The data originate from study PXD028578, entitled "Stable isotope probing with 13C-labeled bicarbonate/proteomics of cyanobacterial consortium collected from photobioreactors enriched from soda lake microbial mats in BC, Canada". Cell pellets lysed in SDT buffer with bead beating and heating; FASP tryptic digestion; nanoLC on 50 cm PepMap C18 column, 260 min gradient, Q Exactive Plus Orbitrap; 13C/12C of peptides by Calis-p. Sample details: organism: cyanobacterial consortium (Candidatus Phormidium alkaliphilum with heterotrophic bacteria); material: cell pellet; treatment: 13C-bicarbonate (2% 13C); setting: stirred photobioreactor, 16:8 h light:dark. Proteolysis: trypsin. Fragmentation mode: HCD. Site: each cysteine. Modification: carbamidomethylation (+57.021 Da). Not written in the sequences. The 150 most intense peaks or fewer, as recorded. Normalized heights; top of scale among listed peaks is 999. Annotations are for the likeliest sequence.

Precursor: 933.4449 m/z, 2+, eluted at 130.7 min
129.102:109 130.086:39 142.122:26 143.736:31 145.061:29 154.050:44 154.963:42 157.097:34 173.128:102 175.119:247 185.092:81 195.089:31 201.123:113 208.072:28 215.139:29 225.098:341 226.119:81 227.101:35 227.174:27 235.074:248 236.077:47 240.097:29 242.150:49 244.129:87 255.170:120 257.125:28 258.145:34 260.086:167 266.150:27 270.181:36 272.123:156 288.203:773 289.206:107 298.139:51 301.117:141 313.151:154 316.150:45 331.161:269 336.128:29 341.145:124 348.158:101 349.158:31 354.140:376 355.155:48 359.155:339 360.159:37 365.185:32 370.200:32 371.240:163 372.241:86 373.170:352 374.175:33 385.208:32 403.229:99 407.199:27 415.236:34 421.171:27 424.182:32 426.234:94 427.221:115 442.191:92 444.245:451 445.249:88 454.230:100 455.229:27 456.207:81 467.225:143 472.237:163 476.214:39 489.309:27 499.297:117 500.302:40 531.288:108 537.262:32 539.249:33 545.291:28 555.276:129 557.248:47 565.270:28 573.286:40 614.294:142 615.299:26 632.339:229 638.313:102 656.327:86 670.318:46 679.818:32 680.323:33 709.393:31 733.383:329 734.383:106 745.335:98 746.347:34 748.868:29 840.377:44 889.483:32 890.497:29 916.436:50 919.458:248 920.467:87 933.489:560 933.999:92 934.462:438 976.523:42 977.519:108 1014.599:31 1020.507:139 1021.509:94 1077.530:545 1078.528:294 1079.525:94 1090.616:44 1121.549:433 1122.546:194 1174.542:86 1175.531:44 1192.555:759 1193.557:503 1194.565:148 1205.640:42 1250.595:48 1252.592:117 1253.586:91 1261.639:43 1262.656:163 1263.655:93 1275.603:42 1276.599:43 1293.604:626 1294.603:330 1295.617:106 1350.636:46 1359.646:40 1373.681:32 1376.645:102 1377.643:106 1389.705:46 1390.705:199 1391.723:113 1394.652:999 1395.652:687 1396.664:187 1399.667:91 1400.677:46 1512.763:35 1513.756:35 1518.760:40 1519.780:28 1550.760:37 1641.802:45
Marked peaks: 129.102 [y(1)-H2O+], 130.086 [y(1)-NH3+], 225.098 [b(2)+], 316.150 [y(3)-NH3+], 336.128 [b(3)-H2O+], 354.140 [b(3)+], 467.225 [b(4)+], 565.270 [y(5)+], 614.294 [b(5)+], 615.299 [b(5)+ M+1], 745.335 [b(6)+], 840.377 [y(8)+], 1121.549 [y(11)+], 1122.546 [y(11)+ M+1], 1252.592 [y(12)+], 1253.586 [y(12)+ M+1], 1399.667 [y(13)+], 1400.677 [y(13)+ M+1]
Candidate peptides:
* SHEIFMPALSSTMTEGK: good, 90%
Modified residues: none
Formula: C80H128N20O27S2
Mass error: +2.9 ppm
Matched intensity: 12%
Cleavages seen: 7 of 16
Neutral mass: 1864.875 Da